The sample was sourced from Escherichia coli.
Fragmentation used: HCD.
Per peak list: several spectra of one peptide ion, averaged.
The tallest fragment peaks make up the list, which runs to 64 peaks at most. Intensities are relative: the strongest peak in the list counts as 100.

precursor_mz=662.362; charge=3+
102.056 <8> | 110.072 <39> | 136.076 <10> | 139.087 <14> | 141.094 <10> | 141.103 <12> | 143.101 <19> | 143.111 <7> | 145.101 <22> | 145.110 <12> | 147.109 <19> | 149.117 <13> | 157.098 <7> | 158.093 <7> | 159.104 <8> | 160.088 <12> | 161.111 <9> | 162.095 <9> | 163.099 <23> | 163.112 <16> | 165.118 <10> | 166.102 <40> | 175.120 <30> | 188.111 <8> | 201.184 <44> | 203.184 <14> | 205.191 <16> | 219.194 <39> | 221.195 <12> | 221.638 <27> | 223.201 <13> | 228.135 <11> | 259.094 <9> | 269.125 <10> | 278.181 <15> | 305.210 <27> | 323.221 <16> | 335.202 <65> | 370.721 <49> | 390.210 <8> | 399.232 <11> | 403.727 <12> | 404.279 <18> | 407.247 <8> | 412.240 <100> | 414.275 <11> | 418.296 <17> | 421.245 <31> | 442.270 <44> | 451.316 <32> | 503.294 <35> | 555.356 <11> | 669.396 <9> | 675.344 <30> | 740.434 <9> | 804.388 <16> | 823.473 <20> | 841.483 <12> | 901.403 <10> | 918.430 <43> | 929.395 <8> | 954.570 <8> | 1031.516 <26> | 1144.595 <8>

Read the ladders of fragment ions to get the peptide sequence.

Neutral precursor mass: 1984.064 Da, from m/z 662.362 at charge 3+.

We read the y series from the C-terminus, starting from water plus a proton (19.018):
y1 175.120: +156.102 = R
y3 390.210: +215.090 = a gap that could be N + T, or Q + S
y4 503.294: +113.084 = L/I
y6 675.344: +172.050 = a gap that could be D + G
y7 804.388: +129.044 = E
y8 918.430: +114.042 = N
y9 1031.516: +113.086 = L/I
y10 1144.595: +113.079 = L/I
From the final y ion to the full peptide (MH+): 840.48 = a gap that this step does not resolve

For the b series, read from the N-terminus and start from a proton (1.007):
b1 442.270: +441.263 = H with the terminal +304.21
b2 555.356: +113.086 = L/I
b3 669.396: +114.040 = N
b4 740.434: +71.038 = A
b5 841.483: +101.049 = T
b6 954.570: +113.087 = L/I

The steps fix (+304.21)-HLNATLLNE<gap 172.050>L<gap 215.090>R, where a mass stands for residues that they leave open. L stands for leucine or isoleucine, which have the same mass.

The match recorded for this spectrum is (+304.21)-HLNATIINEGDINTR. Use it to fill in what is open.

GD accounts for the 172.050 gap (calc. 172.048).
NT accounts for the 215.090 gap (calc. 215.091).
Total: 1984.064 Da calculated, 1984.064 Da from the precursor.

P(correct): 99%
Peak labels: {"102.06": "immonium E", "110.07": "immonium H", "158.09": "y1-NH3", "175.12": "y1", "221.64": "b1^2", "228.14": "internal LN", "278.18": "b2^2", "305.21": "cleaved tag", "335.20": "b3^2", "370.72": "b4^2", "390.21": "y3", "412.24": "b5-H2O^2", "414.28": "a1", "421.25": "b5^2", "442.27": "b1", "503.29": "y4", "555.36": "b2", "669.40": "b3", "675.34": "y6", "740.43": "b4", "804.39": "y7", "823.47": "b5-H2O", "841.48": "b5", "901.40": "y8-NH3", "918.43": "y8", "954.57": "b6", "1031.52": "y9", "1144.60": "y10"}